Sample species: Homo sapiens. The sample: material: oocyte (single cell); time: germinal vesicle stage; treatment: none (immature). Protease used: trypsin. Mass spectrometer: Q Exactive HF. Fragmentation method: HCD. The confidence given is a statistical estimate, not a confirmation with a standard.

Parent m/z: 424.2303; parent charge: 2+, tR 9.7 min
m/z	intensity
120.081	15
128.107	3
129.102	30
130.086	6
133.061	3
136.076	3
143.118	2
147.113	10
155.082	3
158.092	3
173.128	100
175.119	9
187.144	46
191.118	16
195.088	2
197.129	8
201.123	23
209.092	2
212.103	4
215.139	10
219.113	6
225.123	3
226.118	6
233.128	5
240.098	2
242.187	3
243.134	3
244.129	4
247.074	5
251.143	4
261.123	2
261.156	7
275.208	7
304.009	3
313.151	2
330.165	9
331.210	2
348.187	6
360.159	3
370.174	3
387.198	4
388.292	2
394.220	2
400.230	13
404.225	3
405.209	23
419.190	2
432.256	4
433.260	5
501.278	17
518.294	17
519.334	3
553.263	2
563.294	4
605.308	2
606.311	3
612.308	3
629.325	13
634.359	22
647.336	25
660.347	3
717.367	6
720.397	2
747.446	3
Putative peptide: SLEIGSNK
P(correct): 99%
PTMs: none | Chemical formula: C35H62N10O14 | Theoretical neutral mass: 846.4447 Da | Cleavages seen: 6 of 7 | Residues whose order the peaks leave open: S1-L2
Peaks accounted for: 129.102 (y1-H2O); 130.086 (y1-NH3); 147.113 (y1); 173.128 (a2); 201.123 (b2); 225.123 (internal LE-H2O); 243.134 (internal LE); 244.129 (y2-NH3); 261.156 (y2); 330.165 (b3); 348.187 (y3); 387.198 (y4-H2O); 405.209 (y4); 518.294 (y5); 629.325 (y6-H2O); 647.336 (y6)
Looks chimeric with: TLDMIKK, 2+, precursor 424.75. Ions: 215.139 (b2); 275.208 (y2); 388.292 (y3); 519.334 (y4); 634.359 (y5); 747.446 (y6)